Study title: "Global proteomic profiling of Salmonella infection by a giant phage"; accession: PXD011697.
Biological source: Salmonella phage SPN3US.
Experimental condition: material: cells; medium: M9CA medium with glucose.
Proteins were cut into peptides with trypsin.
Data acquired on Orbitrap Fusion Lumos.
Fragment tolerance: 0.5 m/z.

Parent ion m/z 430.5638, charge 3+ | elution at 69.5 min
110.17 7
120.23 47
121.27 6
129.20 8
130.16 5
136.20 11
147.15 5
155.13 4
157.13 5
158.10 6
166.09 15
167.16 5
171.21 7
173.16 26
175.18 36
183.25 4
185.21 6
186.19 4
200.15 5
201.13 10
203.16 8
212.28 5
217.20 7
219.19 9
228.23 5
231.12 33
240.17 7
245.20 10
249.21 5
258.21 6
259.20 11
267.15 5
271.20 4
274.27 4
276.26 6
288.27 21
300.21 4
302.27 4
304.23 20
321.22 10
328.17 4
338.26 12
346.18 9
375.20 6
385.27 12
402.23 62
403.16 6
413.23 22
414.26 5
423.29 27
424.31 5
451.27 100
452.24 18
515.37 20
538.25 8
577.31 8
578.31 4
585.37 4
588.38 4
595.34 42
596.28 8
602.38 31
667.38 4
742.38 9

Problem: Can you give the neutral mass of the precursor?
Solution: Multiplying (m/z − 1.00728) by 3 gives a neutral mass of 1288.670 Da.

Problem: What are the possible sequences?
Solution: RFFPFGSLYR - secure

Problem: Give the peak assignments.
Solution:
| m/z | ion |
|---|---|
| 175.18 | y1+ |
| 338.26 | y2+ |
| 538.25 | y4+ |
| 595.34 | y5+ |
| 742.38 | y6+ |
| 304.23 | b2+ |
| 157.13 | y1-H2O+ |
| 158.10 | y1-NH3+ |
| 321.22 | y2-NH3+ |
| 129.20 | a1+ |
| 276.26 | a2+ |
| 423.29 | a3+ |
| 451.27 | y3+ or b3+ |
| 120.23 | Imm-F |
| 136.20 | Imm-Y |
| 596.28 | y5+ M+1 |

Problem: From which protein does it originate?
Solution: Uncharacterized protein (SPN3US_0005, G5DE98), residues 33 to 42.

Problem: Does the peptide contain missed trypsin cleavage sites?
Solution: The enzyme failed to cut after R1, giving a count of 1.

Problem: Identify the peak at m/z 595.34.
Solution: Ion: y5+. m/z: 595.34. Corresponds to the last 5 residues (GSLYR), charge 1+.

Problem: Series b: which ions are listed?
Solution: b2.